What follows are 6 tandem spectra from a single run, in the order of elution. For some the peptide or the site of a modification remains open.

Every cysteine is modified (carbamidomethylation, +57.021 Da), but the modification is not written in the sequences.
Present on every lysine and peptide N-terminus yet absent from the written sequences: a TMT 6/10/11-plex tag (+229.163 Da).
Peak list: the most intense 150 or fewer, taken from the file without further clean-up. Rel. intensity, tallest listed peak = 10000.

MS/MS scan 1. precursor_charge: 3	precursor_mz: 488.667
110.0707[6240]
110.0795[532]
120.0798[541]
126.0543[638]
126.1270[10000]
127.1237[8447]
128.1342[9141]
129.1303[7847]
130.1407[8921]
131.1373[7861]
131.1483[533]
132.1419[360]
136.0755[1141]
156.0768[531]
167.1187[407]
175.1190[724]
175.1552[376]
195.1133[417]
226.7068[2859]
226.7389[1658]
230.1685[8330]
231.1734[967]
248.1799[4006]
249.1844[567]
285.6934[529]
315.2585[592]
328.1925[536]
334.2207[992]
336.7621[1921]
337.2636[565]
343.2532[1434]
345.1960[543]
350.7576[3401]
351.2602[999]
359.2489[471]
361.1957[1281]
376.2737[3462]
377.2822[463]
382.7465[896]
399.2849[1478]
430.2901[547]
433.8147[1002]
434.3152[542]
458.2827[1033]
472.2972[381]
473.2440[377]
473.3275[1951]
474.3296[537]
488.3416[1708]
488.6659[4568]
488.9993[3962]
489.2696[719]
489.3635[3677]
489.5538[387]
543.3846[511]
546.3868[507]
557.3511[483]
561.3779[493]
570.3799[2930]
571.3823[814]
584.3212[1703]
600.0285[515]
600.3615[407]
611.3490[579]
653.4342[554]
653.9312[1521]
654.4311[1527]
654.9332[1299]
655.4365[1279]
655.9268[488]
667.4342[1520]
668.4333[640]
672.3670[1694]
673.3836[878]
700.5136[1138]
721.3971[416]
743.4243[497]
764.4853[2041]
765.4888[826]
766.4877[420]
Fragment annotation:
| m/z | ion |
|---|---|
| 126.1270 | reporter |
| 127.1237 | reporter |
| 128.1342 | reporter |
| 129.1303 | reporter |
| 130.1407 | reporter |
| 131.1373 | reporter |
| 131.1483 | reporter |
| 132.1419 | reporter iso1 |
| 230.1685 | intact tag |
| 231.1734 | intact tag iso1 |
| 285.6934 | y3++ |
| 315.2585 | a1 |
| 334.2207 | y4++ |
| 343.2532 | b1 |
| 350.7576 | b2++ |
| 351.2602 | b2++ iso1 |
| 359.2489 | y1-NH3 |
| 376.2737 | y1 |
| 377.2822 | y1 iso1 |
| 382.7465 | y5++ |
| 399.2849 | b3++ |
| 473.3275 | y2 |
| 474.3296 | y2 iso1 |
| 488.6659 | p+++ |
| 488.9993 | p+++ iso1 |
| 561.3779 | y6++ |
| 570.3799 | y3 |
| 571.3823 | y3 iso1 |
| 667.4342 | y4 |
| 668.4333 | y4 iso1 |
| 700.5136 | b2 |
| 764.4853 | y5 |
| 765.4888 | y5 iso1 |
| 766.4877 | y5 iso2 |
Matches:
1. LKPPPPK (possible)
2. IKPPPPK (possible)
Leucine and isoleucine cannot be told apart here.

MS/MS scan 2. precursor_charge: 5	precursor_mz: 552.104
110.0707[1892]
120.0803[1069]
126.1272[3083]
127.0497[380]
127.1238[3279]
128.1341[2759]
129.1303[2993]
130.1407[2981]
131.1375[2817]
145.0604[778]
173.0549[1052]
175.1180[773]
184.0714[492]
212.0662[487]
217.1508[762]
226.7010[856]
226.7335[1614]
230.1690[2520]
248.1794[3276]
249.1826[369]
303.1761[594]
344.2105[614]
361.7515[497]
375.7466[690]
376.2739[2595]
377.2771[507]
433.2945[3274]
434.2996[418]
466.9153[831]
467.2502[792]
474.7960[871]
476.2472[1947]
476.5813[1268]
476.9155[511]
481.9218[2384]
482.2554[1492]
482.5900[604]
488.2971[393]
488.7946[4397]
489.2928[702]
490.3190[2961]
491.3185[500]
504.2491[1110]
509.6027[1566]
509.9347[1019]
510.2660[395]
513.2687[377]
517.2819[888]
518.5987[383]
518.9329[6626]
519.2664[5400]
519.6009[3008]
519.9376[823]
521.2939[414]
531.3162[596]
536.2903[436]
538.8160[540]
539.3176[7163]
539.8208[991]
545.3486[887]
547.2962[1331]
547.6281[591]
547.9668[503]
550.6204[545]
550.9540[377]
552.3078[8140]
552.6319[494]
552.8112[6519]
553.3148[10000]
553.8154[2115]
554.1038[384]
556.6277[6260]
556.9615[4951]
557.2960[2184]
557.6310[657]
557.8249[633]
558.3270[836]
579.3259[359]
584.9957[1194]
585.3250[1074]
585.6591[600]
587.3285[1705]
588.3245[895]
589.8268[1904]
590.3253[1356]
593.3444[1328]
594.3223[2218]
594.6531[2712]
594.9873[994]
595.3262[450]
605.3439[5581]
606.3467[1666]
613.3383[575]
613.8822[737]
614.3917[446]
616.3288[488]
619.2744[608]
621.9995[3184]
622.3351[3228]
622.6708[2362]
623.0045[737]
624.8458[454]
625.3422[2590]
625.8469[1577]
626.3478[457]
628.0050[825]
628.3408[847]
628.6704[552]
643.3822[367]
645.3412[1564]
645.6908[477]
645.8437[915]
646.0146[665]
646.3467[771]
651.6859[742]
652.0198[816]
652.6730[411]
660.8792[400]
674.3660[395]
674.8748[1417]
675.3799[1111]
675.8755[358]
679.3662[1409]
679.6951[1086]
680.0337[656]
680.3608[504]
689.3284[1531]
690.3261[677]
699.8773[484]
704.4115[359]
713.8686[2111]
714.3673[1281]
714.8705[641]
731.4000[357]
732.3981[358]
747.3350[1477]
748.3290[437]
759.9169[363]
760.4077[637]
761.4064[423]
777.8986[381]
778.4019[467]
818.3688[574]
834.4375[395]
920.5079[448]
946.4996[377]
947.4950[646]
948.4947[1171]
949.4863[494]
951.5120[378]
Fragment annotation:
| m/z | ion |
|---|---|
| 110.0707 | imm. H |
| 126.1272 | reporter |
| 127.1238 | reporter |
| 128.1341 | reporter |
| 129.1303 | reporter |
| 130.1407 | reporter |
| 131.1375 | reporter |
| 217.1508 | y2++ |
| 230.1690 | intact tag |
| 376.2739 | y1 |
| 377.2771 | y1 iso1 |
| 433.2945 | y2 |
| 434.2996 | y2 iso1 |
| 476.2472 | b10+++ |
| 476.5813 | b10+++ iso1 |
| 476.9155 | b10+++ iso2 |
| 490.3190 | y3 |
| 491.3185 | y3 iso1 |
| 517.2819 | b3 |
| 518.9329 | b11+++ |
| 519.2664 | b11+++ iso1 |
| 519.6009 | b11+++ iso2 |
| 519.9376 | b11+++ iso3 |
| 556.6277 | b12+++ |
| 556.9615 | b12+++ iso1 |
| 557.2960 | b12+++ iso2 |
| 557.6310 | b12+++ iso3 |
| 587.3285 | y4-NH3 |
| 588.3245 | y4-NH3 iso1 |
| 594.3223 | b13+++ |
| 594.6531 | b13+++ iso1 |
| 594.9873 | b13+++ iso2 |
| 595.3262 | b13+++ iso3 |
| 628.0050 | b14+++ |
| 628.3408 | b14+++ iso1 |
| 628.6704 | b14+++ iso2 |
| 645.3412 | b9++ |
| 645.8437 | b9++ iso1 |
| 646.3467 | b9++ iso2 |
| 651.6859 | b15+++ |
| 652.0198 | b15+++ iso1 |
| 689.3284 | b5 |
| 690.3261 | b5 iso1 |
| 713.8686 | b10++ |
| 714.3673 | b10++ iso1 |
| 714.8705 | b10++ iso2 |
| 777.8986 | b11++ |
| 778.4019 | b11++ iso1 |
| 818.3688 | b6 |
| 834.4375 | b12++ |
Matches:
1. TADGDEGGKHQLITATVNGGK (probable)
Explained intensity: 42%

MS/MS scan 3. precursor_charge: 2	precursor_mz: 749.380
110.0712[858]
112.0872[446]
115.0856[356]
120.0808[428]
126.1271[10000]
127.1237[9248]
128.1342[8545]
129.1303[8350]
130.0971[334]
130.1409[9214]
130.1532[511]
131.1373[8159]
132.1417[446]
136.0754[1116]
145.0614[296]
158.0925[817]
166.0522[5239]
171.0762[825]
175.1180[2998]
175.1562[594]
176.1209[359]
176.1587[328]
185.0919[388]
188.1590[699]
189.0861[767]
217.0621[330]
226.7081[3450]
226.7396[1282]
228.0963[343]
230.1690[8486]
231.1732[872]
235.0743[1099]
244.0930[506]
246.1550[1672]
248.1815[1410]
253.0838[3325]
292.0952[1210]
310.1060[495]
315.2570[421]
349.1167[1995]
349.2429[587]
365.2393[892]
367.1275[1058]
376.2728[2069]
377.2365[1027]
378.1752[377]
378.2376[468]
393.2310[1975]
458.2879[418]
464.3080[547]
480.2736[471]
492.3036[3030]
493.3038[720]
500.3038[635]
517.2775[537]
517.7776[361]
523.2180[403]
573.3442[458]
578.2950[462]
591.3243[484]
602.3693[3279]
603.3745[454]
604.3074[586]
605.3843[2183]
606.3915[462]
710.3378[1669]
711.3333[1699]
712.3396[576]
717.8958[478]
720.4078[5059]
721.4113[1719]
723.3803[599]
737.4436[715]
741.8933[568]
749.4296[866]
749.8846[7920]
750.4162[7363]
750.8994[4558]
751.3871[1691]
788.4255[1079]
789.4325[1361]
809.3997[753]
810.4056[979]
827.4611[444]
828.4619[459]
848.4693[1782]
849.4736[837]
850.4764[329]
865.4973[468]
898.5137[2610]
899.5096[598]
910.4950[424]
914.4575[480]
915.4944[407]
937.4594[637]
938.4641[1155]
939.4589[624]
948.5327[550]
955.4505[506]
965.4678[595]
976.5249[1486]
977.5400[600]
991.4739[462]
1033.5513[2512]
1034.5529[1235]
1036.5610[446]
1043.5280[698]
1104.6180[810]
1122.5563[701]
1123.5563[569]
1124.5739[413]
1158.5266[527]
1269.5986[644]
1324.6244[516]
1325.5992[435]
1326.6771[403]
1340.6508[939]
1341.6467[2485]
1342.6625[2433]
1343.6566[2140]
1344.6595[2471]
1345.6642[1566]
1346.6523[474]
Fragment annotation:
| m/z | ion |
|---|---|
| 112.0872 | imm. R-NH3 |
| 120.0808 | imm. F |
| 126.1271 | reporter |
| 127.1237 | reporter |
| 128.1342 | reporter |
| 129.1303 | reporter |
| 130.1409 | reporter |
| 131.1373 | reporter |
| 132.1417 | reporter iso1 |
| 158.0925 | y1-NH3 |
| 175.1180 | y1 |
| 176.1209 | y1 iso1 |
| 230.1690 | intact tag |
| 231.1732 | intact tag iso1 |
| 246.1550 | y2 |
| 349.2429 | a1 |
| 377.2365 | b1 |
| 378.2376 | b1 iso1 |
| 480.2736 | a2 |
| 710.3378 | b4 |
| 788.4255 | y7 |
| 809.3997 | b5 |
| 937.4594 | b6 |
Matches:
1. FMSDVQVSEAR (probable)
Explained intensity: 38%

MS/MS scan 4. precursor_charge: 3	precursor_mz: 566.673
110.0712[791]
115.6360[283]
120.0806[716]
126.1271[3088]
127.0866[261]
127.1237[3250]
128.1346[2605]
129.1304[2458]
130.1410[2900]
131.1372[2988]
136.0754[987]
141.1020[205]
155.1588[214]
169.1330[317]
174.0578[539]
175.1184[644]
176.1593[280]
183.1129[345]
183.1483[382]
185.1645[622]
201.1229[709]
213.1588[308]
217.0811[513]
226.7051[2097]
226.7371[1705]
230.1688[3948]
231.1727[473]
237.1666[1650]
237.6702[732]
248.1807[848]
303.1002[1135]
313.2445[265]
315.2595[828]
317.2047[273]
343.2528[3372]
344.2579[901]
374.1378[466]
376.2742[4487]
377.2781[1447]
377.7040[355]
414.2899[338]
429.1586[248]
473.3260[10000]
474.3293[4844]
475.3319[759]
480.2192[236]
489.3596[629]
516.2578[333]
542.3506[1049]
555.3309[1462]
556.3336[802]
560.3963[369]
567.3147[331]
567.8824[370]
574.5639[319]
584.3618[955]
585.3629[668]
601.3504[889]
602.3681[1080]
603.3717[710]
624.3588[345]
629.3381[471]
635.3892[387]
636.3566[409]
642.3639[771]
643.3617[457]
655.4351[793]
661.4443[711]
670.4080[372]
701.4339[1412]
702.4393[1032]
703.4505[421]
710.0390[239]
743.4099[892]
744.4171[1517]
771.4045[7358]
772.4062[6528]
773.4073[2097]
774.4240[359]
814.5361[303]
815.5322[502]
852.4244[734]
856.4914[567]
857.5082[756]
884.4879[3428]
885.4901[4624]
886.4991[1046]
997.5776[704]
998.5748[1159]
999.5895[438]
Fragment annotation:
| m/z | ion |
|---|---|
| 126.1271 | reporter |
| 127.1237 | reporter |
| 128.1346 | reporter |
| 129.1304 | reporter |
| 130.1410 | reporter |
| 131.1372 | reporter |
| 185.1645 | internal IV-CO |
| 213.1588 | internal IV |
| 217.0811 | internal SE |
| 230.1688 | intact tag |
| 231.1727 | intact tag iso1 |
| 237.1666 | y2++ |
| 237.6702 | y2++ iso1 |
| 315.2595 | a1 |
| 343.2528 | b1 |
| 344.2579 | b1 iso1 |
| 376.2742 | y1 |
| 377.2781 | y1 iso1 |
| 429.1586 | internal PDSE |
| 473.3260 | y2 |
| 474.3293 | y2 iso1 |
| 475.3319 | y2 iso2 |
| 555.3309 | b3 |
| 556.3336 | b3 iso1 |
| 584.3618 | y3-H2O |
| 585.3629 | y3-H2O iso1 |
| 602.3681 | y3 |
| 603.3717 | y3 iso1 |
| 642.3639 | b4 |
| 643.3617 | b4 iso1 |
| 701.4339 | y4 |
| 702.4393 | y4 iso1 |
| 703.4505 | y4 iso2 |
| 743.4099 | a5 |
| 771.4045 | b5 |
| 772.4062 | b5 iso1 |
| 773.4073 | b5 iso2 |
| 774.4240 | b5 iso3 |
| 856.4914 | a6 |
| 884.4879 | b6 |
| 997.5776 | b7 |
Matches:
1. IPDSEIIVEPK (confident)
Explained intensity: 72%

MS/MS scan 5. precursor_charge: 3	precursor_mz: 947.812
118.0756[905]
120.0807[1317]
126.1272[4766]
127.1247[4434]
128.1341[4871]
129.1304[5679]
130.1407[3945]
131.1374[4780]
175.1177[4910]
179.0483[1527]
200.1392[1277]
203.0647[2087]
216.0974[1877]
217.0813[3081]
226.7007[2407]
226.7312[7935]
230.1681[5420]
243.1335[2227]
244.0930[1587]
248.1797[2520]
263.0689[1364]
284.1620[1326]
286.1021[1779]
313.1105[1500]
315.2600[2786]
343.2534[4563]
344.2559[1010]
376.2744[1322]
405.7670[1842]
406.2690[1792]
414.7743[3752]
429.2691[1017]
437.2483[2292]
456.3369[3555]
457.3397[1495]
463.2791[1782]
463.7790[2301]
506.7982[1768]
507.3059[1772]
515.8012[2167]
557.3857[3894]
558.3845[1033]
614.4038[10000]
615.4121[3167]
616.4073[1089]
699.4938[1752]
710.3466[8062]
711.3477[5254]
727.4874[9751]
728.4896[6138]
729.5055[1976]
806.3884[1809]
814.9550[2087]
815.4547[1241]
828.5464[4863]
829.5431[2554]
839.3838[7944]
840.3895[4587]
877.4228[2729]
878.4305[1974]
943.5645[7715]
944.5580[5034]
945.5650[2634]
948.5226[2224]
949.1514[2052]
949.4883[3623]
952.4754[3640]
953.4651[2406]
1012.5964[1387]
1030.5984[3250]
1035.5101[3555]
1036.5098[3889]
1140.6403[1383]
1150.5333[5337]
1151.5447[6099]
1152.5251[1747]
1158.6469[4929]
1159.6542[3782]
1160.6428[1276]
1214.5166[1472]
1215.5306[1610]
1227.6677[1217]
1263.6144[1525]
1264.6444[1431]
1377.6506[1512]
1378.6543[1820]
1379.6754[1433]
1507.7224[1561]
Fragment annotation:
| m/z | ion |
|---|---|
| 126.1272 | reporter |
| 127.1247 | reporter |
| 128.1341 | reporter |
| 129.1304 | reporter |
| 130.1407 | reporter |
| 131.1374 | reporter |
| 175.1177 | y1 |
| 203.0647 | internal DS |
| 216.0974 | internal SQ |
| 217.0813 | internal TD |
| 230.1681 | intact tag |
| 243.1335 | internal LE |
| 244.0930 | internal EN |
| 263.0689 | internal DM[+15.9949] |
| 315.2600 | a1 |
| 343.2534 | b1 |
| 344.2559 | b1 iso1 |
| 437.2483 | y3 |
| 456.3369 | b2 |
| 457.3397 | b2 iso1 |
| 557.3857 | b3 |
| 558.3845 | b3 iso1 |
| 614.4038 | b4 |
| 615.4121 | b4 iso1 |
| 616.4073 | b4 iso2 |
| 699.4938 | a5 |
| 710.3466 | y6 |
| 711.3477 | y6 iso1 |
| 727.4874 | b5 |
| 728.4896 | b5 iso1 |
| 729.5055 | b5 iso2 |
| 828.5464 | b6 |
| 829.5431 | b6 iso1 |
| 839.3838 | y7 |
| 840.3895 | y7 iso1 |
| 943.5645 | b7 |
| 944.5580 | b7 iso1 |
| 945.5650 | b7 iso2 |
| 952.4754 | y8 |
| 953.4651 | y8 iso1 |
| 1012.5964 | b8-H2O |
| 1030.5984 | b8 |
| 1035.5101 | y9-CH4SO |
| 1036.5098 | y9-CH4SO iso1 |
| 1140.6403 | b9-H2O |
| 1150.5333 | y10-CH4SO |
| 1151.5447 | y10-CH4SO iso1 |
| 1158.6469 | b9 |
| 1159.6542 | b9 iso1 |
| 1160.6428 | b9 iso2 |
| 1214.5166 | y10 |
| 1215.5306 | y10 iso1 |
| 1263.6144 | y11-CH4SO |
| 1377.6506 | y12-CH4SO |
| 1378.6543 | y12-CH4SO iso1 |
| 1379.6754 | y12-CH4SO iso2 |
Matches:
1. ILTGLTDSQLENLDM[+15.9949]IEGSEYVR (confident)
Explained intensity: 76%

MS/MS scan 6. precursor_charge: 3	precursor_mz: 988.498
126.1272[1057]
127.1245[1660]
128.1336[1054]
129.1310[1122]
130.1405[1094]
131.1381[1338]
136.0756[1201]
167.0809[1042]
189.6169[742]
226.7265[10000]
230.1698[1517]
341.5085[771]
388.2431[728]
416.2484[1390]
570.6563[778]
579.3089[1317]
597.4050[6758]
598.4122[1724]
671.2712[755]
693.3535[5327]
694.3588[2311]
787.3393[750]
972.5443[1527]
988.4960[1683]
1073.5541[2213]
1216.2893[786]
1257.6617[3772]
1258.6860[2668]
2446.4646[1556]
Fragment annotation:
| m/z | ion |
|---|---|
| 126.1272 | reporter |
| 127.1245 | reporter |
| 128.1336 | reporter |
| 129.1310 | reporter |
| 130.1405 | reporter |
| 131.1381 | reporter |
| 136.0756 | imm. Y |
| 230.1698 | intact tag |
| 416.2484 | b1 |
| 579.3089 | b2 |
| 597.4050 | y5 |
| 598.4122 | y5 iso1 |
| 693.3535 | b3 |
| 694.3588 | b3 iso1 |
| 787.3393 | internal PPWYNE |
| 972.5443 | y8 |
| 988.4960 | p+++ |
| 1257.6617 | y11 |
| 1258.6860 | y11 iso1 |
Matches:
1. WYNPPWYNEQVPSTPYDPLVLR (probable)
Explained intensity: 67%

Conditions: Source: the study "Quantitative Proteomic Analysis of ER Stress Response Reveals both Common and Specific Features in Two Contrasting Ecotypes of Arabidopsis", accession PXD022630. Sampled organism(s): Arabidopsis thaliana. Experimental condition: material: whole seedlings. Proteins were proteolysed with trypsin. Which instrument and fragmentation? Q Exactive and HCD.